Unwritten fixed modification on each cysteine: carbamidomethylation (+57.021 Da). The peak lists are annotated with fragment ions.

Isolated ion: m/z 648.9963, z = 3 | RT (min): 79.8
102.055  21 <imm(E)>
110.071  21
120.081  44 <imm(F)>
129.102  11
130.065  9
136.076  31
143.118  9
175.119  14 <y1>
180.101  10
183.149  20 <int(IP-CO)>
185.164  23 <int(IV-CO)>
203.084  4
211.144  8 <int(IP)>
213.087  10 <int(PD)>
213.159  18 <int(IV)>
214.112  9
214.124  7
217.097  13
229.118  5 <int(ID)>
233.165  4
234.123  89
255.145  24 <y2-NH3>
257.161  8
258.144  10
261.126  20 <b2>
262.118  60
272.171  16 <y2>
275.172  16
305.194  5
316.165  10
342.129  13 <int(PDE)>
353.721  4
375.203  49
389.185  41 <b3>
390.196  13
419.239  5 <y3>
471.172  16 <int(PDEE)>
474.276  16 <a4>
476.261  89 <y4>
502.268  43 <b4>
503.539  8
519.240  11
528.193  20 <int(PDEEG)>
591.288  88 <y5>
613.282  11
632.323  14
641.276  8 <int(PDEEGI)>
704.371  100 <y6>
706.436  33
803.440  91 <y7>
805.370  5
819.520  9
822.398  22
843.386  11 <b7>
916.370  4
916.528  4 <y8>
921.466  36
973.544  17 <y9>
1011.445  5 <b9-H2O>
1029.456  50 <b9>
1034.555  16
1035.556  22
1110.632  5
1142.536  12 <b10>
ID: LM(ox)QIPDEEGIVIDGFPR
Conf.: 99%
PTMs: oxidation on M2
Error: +0.4 ppm
Explained intensity: 59%
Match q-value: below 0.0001
Taxon: Mus musculus
Order not shown by the fragments: L1-M2, P5-E7

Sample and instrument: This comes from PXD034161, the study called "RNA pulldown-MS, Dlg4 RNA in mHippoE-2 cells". The biological source of the sample is Mus musculus. The study seeks RNA-binding proteins that prefer m6A-modified RNA, using a biotinylated RNA bait from a known m6A site in the Dlg4 (PSD-95) mRNA 3'-UTR. Lysates of a mouse hippocampal cell line were pulled down with m6A-RNA, unmodified A-RNA or no RNA, and the eluates were compared by proteomics. Conditions of this sample: strain: mHippoE-2; material: hippocampal cell line lysate; extract: RNA pulldown, streptavidin-agarose, biotin elution. Enzyme used for proteolysis: trypsin. The experiment used Q Exactive HF as its mass spectrometer.